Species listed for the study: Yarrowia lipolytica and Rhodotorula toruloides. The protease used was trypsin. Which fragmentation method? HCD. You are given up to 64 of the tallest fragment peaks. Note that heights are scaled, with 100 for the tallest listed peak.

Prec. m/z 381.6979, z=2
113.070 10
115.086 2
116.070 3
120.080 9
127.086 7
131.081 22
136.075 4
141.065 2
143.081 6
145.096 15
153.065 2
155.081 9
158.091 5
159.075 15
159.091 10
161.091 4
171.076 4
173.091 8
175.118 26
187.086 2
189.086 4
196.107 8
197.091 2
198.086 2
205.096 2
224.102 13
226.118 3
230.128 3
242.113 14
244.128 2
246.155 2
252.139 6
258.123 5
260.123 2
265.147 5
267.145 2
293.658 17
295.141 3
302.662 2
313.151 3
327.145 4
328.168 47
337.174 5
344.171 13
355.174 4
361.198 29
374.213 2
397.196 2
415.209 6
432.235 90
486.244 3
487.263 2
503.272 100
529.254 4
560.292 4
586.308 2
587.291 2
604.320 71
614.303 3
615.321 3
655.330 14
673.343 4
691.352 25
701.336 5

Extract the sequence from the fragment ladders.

A neutral mass of 761.381 Da follows from the precursor at m/z 381.6979 with charge 2+.

For the y series, read from the C-terminus and start from water plus a proton (19.018):
y1 175.118: +156.100 = R
y2 361.198: +186.080 = W
y3 432.235: +71.037 = A
y4 503.272: +71.037 = A
y5 604.320: +101.048 = T
y6 691.352: +87.032 = S
Between the last y ion and the whole peptide (MH+): 71.04 = A

The b series is read from the N-terminus and starts from a proton (1.007):
b2 159.075: +158.068 = a gap, perhaps A + S, or G + T
b3 260.123: +101.048 = T

The peptide that matches is ASTAAWR, with a calculated mass of 761.382 Da.

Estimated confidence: 99%
Identified fragments:
mz,ion
115.09,internal AA-CO
131.08,a2
141.07,b2-H2O
143.08,internal AA
145.10,internal TA-CO
155.08,internal TA-H2O
158.09,y1-NH3
159.08,b2
159.09,Imm-W
161.09,internal ST-CO
171.08,internal ST-H2O
173.09,internal TA
175.12,y1
189.09,internal ST
226.12,internal TAA-H2O
230.13,internal AW-CO
242.11,b3-H2O
244.13,internal TAA
252.14,y4^2
258.12,internal AW
260.12,b3
293.66,y5-H2O^2
302.66,y5^2
313.15,b4-H2O
337.17,y6-H2O^2
344.17,y2-NH3
361.20,y2
415.21,y3-NH3
432.24,y3
486.24,y4-NH3
503.27,y4
586.31,y5-H2O
587.29,y5-NH3
604.32,y5
673.34,y6-H2O
691.35,y6